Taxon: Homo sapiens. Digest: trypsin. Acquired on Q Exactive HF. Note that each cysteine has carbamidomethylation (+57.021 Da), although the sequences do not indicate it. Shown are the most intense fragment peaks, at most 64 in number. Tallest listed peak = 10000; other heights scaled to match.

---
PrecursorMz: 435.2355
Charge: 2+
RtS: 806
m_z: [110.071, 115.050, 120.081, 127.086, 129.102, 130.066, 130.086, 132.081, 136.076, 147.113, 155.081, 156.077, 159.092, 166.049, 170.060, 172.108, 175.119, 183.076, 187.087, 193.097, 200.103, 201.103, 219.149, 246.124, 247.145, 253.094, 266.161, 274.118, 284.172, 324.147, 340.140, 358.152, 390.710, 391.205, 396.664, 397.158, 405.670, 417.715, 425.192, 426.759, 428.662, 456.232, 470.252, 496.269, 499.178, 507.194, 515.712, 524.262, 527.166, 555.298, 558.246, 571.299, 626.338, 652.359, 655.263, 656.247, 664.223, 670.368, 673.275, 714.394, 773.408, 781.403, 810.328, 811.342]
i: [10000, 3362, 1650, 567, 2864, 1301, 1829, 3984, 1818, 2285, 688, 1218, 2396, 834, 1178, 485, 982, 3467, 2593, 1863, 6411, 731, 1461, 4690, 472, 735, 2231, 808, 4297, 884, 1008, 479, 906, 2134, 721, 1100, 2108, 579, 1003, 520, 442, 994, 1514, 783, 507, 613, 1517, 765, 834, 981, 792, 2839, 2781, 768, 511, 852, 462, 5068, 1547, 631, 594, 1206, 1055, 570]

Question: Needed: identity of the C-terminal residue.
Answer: K (lysine).

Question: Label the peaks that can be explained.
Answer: 147.113 = y_1; 284.172 = y_2; 470.252 = y_3; 571.299 = y_4; 670.368 = y_5; 200.103 = b_2; 129.102 = y_1-H2O; 130.086 = y_1-NH3; 266.161 = y_2-H2O; 652.359 = y_5-H2O; 781.403 = y_6-NH3; 390.710 = y_6-H2O^2+; 391.205 = y_6-NH3^2+; 183.076 = b_2-NH3; 172.108 = a_2; 324.147 = internal WH; 425.192 = internal TWH; 524.262 = internal VTWH; 110.071 = immonium H; 159.092 = immonium W

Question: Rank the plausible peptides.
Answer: AQVTWHK 99%

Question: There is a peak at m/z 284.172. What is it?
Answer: mz=284.172; ion=y_2; description=the last 2 residues (HK), charge 1+

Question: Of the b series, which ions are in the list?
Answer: b2.

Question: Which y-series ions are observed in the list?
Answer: y1, y2, y3, y4 and y5.